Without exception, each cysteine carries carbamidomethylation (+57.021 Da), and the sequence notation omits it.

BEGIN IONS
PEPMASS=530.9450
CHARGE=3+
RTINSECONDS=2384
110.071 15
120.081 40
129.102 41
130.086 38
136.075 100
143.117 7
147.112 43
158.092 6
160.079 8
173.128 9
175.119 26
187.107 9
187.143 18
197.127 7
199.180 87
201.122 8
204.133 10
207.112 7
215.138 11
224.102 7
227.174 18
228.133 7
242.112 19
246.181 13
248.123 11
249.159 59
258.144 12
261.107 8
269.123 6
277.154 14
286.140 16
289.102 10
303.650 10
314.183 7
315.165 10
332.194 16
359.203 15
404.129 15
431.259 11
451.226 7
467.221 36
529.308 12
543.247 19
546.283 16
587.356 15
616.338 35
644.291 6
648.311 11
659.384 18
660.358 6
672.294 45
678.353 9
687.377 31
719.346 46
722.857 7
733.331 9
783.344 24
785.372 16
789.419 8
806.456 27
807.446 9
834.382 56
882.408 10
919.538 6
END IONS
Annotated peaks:
* 147.112 = y1 +K
* 659.384 = y5
* 806.456 = y6 +F
* 919.538 = y7 +L
* 543.247 = b4
* 672.294 = b5 +E
* 785.372 = b6 +L
* 722.857 = b11²⁺
* 129.102 = y1-H2O
* 130.086 = y1-NH3
* 258.144 = y2-H2O
* 789.419 = y6-NH3
* 269.123 = b2-NH3
* 120.081 = Imm-F
Best match: EREQELFNRIEK, fairly high, 90%
Molecular formula: C68H111N21O23
Calculated monoisotopic mass: 1589.8162 Da
Bond coverage: 5 of 11
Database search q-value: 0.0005
Protein's organism: Homo sapiens
Stretches of unproven order: E1-Q4, N8-E11

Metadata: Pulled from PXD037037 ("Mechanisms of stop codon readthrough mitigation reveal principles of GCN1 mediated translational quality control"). Species listed for the study: Caenorhabditis elegans and Homo sapiens. Digestion was done with trypsin. Fragmentation by HCD; spectra measured on Q Exactive HF.